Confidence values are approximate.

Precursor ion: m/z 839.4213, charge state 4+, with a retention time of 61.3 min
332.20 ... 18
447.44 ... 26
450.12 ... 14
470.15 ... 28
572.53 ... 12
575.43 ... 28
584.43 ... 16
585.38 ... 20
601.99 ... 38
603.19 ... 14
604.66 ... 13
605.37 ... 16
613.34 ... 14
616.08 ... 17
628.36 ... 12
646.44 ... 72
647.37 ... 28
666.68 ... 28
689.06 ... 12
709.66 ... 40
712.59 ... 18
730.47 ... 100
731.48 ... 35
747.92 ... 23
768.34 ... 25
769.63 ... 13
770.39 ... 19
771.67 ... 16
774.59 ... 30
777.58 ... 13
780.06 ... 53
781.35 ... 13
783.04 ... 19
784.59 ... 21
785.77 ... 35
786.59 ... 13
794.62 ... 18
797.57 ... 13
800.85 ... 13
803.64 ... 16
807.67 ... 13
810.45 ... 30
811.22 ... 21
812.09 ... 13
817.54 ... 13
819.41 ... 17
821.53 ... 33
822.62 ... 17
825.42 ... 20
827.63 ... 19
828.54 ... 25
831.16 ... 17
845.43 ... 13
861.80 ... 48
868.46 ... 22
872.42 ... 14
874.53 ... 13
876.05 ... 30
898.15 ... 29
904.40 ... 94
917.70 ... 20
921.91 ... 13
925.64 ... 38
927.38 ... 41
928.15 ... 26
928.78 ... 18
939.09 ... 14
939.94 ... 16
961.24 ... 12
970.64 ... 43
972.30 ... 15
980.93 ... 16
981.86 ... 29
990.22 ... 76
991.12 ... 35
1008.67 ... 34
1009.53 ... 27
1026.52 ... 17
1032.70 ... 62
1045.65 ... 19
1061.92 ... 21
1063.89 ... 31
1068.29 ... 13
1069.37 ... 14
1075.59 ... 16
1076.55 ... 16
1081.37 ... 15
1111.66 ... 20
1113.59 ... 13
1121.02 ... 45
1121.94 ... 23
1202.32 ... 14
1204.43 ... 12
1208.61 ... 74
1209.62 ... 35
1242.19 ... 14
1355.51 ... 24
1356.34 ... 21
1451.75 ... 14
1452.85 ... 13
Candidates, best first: {"LFADKAPETAANFEQYVKEGHYDGTIFHR": 0.99}
Modified residues: none
Elemental formula: C153H220N40O46
Share of listed intensity explained: 34%
Bond coverage: 16 of 28
Order taken from the database: L1-A3, P7-E8, T9-A11, V17-E19, G20-H21, G24-T25, I26-R29
Fragment ions:
332.20,b3+
447.44,b4+
572.53,y4+
575.43,b5+
601.99,y10++
628.36,b6-H2O+
646.44,b6+
647.37,b6+ 13C
689.06,b13++
709.66,y17+++
730.47,y6+
731.48,y6+ 13C
780.06,y13++
817.54,b15++
845.43,y7+
861.80,y14++
872.42,b8+
925.64,y15++
990.22,y16++
1008.67,y8+
1009.53,y8+ 13C
1063.89,y17++
1121.02,y18++
1242.19,y21++
1355.51,y23++

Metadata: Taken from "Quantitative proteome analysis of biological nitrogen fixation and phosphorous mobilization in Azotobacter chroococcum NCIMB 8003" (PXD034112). Recorded for this sample: organism: Azotobacter chroococcum; strain: NCIMB 8003; material: cells. Proteolysis was carried out with trypsin. Spectra from Orbitrap Fusion, fragmentation method CID. MS2 resolution: low (0.5 m/z tolerance).